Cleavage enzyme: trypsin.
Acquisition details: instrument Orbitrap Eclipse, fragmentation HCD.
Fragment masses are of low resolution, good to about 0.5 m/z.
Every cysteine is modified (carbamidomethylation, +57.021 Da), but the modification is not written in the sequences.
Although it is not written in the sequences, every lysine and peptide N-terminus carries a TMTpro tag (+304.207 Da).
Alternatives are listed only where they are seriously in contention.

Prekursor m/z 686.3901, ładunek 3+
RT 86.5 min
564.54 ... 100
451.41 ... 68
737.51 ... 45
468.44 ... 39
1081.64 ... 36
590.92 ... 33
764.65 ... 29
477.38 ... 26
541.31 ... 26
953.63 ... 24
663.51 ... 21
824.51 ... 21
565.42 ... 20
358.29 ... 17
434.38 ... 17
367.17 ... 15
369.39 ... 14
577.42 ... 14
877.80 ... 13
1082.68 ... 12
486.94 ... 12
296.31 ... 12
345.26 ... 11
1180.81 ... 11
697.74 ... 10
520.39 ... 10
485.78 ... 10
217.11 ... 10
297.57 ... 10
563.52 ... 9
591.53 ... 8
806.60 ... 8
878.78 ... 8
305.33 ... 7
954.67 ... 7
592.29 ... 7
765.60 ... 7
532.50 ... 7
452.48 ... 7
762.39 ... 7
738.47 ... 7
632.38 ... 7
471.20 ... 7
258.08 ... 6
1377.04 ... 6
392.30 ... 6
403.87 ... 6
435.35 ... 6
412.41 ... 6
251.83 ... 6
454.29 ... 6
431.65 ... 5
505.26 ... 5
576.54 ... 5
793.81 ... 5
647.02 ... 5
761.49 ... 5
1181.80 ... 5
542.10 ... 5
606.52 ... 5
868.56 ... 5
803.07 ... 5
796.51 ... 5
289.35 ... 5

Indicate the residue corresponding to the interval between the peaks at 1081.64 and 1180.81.
The distance between the peaks is 99.17, which fits the residue mass of valine (V), 99.07.

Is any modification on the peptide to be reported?
Nope.

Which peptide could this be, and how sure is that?
SQGCSEQVLTVLK (prob. 0.99)

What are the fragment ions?
369.39 b4++ | 392.30 b1+ | 434.38 y1-NH3+ | 435.35 y1-NH3+ 13C | 451.41 y1+ | 452.48 y1+ 13C | 468.44 b6-H2O++ | 477.38 b6++ | 520.39 b2+ | 532.50 b7-H2O++ | 541.31 b7++ | 564.54 y2+ | 565.42 y2+ 13C | 577.42 b3+ | 590.92 b8++ | 663.51 y3+ | 737.51 b4+ | 764.65 y4+ | 765.60 y4+ 13C | 796.51 a5+ | 806.60 b5-H2O+ | 824.51 b5+ | 877.80 y5+ | 878.78 y5+ 13C | 953.63 b6+ | 954.67 b6+ 13C | 1081.64 b7+ | 1082.68 b7+ 13C | 1180.81 b8+ | 1181.80 b8+ 13C

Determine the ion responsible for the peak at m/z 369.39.
The m/z 369.39 peak is b4++, meaning the first 4 residues (SQGC), charge 2+.

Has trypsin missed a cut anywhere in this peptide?
No missed cleavages.

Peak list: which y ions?
y1, y2, y3, y4 and y5.